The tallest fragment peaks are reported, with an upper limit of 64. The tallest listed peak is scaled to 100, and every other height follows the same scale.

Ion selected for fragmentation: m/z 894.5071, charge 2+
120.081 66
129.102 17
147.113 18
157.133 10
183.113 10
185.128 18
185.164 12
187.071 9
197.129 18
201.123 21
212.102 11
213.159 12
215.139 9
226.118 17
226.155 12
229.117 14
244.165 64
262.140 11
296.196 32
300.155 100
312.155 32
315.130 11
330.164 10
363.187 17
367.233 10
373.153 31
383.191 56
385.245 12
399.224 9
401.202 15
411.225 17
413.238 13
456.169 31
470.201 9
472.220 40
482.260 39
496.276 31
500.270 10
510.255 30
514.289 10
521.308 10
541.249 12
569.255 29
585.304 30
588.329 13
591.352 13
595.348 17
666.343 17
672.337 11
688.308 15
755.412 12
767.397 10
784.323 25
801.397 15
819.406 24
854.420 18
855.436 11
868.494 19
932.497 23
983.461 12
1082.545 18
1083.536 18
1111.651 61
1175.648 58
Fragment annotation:
y1 +K	147.11
y2 +P	244.17
y5 +SFI	591.35
y10	1175.65
y10++	588.33
b2 +LA	185.13
b3 +D	300.16
b4 +L	413.24
b5 +T	514.29
y1-H2O	129.10
y2-H2O	226.16
y10-CH4SO	1111.65
b5-H2O	496.28
b6-H2O	595.35
a2	157.13
a4	385.25
int. DLT-H2O	312.16
int. DLT	330.16
int. PQM(+15.99)	373.15
int. ADLT	401.20
int. VPQM(+15.99)	472.22
int. PQM(+15.99)VL	585.30
int. PQM(+15.99)VLS	672.34
imm F	120.08
Peptide: LADLTVPQM(+15.99)VLSFIPK (very high)
Modified residues: oxidation on M9; Precursor mass error: +5.2 ppm; Share of listed intensity explained: 50%; Bond coverage: 8 of 15; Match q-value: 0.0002; Observed mass: 1787.000 Da

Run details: Proteins were proteolysed with trypsin. Fragmentation: HCD; instrument: Q Exactive.